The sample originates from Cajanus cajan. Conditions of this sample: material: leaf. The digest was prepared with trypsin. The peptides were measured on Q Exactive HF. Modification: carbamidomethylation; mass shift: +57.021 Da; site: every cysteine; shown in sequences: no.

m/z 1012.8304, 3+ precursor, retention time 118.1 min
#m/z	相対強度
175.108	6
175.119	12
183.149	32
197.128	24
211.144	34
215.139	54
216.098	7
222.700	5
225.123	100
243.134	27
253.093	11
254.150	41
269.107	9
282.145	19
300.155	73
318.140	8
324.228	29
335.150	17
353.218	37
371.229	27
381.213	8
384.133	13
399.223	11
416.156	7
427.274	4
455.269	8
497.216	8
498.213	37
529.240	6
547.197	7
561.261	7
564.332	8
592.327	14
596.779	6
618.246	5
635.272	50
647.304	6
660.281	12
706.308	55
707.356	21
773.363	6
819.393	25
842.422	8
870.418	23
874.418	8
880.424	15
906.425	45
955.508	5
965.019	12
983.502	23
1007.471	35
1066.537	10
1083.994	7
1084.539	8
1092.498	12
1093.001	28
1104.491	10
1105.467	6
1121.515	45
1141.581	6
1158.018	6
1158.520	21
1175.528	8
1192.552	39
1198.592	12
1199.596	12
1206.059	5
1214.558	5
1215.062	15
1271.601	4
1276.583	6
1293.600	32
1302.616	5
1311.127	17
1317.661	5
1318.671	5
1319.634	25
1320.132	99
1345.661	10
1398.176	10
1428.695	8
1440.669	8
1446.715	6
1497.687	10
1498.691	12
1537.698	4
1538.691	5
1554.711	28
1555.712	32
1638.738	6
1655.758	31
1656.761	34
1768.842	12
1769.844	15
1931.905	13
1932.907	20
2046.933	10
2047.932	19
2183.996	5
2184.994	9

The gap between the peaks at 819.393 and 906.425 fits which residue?
The gap comes to 87.032. The residue that fits is serine (S), residue mass 87.032.

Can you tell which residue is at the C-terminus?
Arginine, written R.

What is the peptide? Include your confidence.
ELGVPIIMHDYLTGGFTANTSLAHYCR
Match probability: 99%

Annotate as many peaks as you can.
175.12 is y1; 183.15 is PI-CO internal; 197.13 is VP internal; 211.14 is PI internal; 215.14 is a2; 216.10 is NT internal; 225.12 is b2-H2O; 243.13 is b2; 253.09 is HD internal; 254.15 is GVP internal; 269.11 is MH internal; 282.15 is b3-H2O; 300.16 is b3; 318.14 is y4²⁺; 324.23 is PII internal; 335.15 is y2; 371.23 is a4; 381.21 is b4-H2O; 384.13 is MHD internal; 399.22 is b4; 416.16 is HDY internal; 455.27 is PIIM internal; 497.22 is IMHD internal; 498.21 is y3; 529.24 is HDYL internal; 547.20 is MHDY internal; 561.26 is y9²⁺; 592.33 is PIIMH internal; 596.78 is y10²⁺; 618.25 is y4-NH3; 635.27 is y4; 647.30 is y11²⁺; 706.31 is y5; 707.36 is PIIMHD internal; 819.39 is y6; 906.43 is y7; 1007.47 is y8; 1083.99 is y19-NH3²⁺; 1092.50 is y19²⁺; 1093.00 is y19²⁺ isotope; 1104.49 is y9-NH3; 1121.52 is y9; 1158.02 is y20²⁺; 1175.53 is y10-NH3; 1192.55 is y10; 1206.06 is y21-NH3²⁺; 1214.56 is y21²⁺; 1276.58 is y11-NH3; 1293.60 is y11; 1311.13 is y23-NH3²⁺; 1319.63 is y23²⁺; 1440.67 is y12; 1497.69 is y13; 1498.69 is y13 isotope; 1537.70 is y14-NH3; 1538.69 is y14-NH3 isotope; 1554.71 is y14; 1555.71 is y14 isotope; 1638.74 is y15-NH3; 1655.76 is y15; 1656.76 is y15 isotope; 1768.84 is y16; 1769.84 is y16 isotope; 1931.91 is y17; 1932.91 is y17 isotope; 2046.93 is y18; 2047.93 is y18 isotope; 2184.00 is y19; 2184.99 is y19 isotope

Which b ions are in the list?
b2, b3 and b4.

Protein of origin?
Ribulose bisphosphate carboxylase large chain (rbcL, O63094), residues 259 to 285.

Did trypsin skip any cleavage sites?
Missed cleavages: none.